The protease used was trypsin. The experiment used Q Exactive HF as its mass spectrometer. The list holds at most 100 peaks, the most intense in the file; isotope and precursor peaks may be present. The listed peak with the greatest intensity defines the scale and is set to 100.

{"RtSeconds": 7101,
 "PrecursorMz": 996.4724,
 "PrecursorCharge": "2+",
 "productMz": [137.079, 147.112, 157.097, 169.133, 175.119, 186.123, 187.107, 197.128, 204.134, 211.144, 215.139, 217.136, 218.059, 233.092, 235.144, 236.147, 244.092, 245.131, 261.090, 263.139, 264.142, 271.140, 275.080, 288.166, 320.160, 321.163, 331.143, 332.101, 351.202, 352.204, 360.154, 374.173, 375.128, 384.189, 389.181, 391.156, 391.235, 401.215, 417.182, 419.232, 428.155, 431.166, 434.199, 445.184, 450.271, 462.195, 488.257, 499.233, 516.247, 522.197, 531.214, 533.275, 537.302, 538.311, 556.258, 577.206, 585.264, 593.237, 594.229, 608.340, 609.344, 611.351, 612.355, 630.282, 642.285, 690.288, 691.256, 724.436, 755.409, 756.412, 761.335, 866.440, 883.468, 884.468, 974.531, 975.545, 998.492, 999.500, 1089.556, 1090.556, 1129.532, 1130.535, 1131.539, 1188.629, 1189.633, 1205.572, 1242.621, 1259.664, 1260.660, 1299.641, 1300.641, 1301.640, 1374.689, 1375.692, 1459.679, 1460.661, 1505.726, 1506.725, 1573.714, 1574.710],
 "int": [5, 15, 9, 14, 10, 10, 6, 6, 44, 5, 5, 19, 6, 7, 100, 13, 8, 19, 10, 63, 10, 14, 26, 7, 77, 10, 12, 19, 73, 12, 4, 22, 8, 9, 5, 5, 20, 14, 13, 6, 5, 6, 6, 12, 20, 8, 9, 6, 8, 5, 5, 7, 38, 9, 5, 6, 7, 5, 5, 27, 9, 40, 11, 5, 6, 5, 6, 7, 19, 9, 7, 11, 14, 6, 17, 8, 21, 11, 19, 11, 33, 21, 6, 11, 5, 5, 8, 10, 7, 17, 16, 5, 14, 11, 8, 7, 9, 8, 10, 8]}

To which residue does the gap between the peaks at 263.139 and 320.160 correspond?
The step is 57.021; glycine (G) has residue mass 57.021 and matches it.

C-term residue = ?
Lysine, K.

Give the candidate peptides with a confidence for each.
YVGVNC[+57.0215]GIMDQFASVFGK
How sure: 0.99

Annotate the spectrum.
* 147.112 = y_1
* 157.097 = VG internal
* 186.123 = y_2-H2O
* 187.107 = y_2-NH3
* 204.134 = y_2
* 218.059 = C[+57.0215]G internal
* 235.144 = a_2
* 236.147 = a_2 13C
* 244.092 = DQ internal
* 245.131 = b_2-H2O
* 263.139 = b_2
* 264.142 = b_2 13C
* 271.140 = GVN internal
* 275.080 = NC[+57.0215] internal
* 320.160 = b_3
* 321.163 = b_3 13C
* 331.143 = C[+57.0215]GI internal
* 332.101 = NC[+57.0215]G internal
* 351.202 = y_3
* 352.204 = y_3 13C
* 391.235 = a_4
* 401.215 = b_4-H2O
* 417.182 = GIMD internal
* 419.232 = b_4
* 445.184 = NC[+57.0215]GI internal
* 450.271 = y_4
* 462.195 = DQFA internal
* 516.247 = b_5-NH3
* 533.275 = b_5
* 537.302 = y_5
* 538.311 = y_5 13C
* 608.340 = y_6
* 609.344 = y_6 13C
* 755.409 = y_7
* 756.412 = y_7 13C
* 866.440 = y_8-NH3
* 883.468 = y_8
* 884.468 = y_8 13C
* 998.492 = y_9
* 999.500 = y_9 13C
* 1129.532 = y_10
* 1130.535 = y_10 13C
* 1131.539 = y_10 13C2
* 1242.621 = y_11
* 1299.641 = y_12
* 1300.641 = y_12 13C
* 1301.640 = y_12 13C2
* 1459.679 = y_13
* 1573.714 = y_14
* 1574.710 = y_14 13C

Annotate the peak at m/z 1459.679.
Ion y_13 is the peak at m/z 1459.679: the last 13 residues (CGIMDQFASVFGK), charge 1+.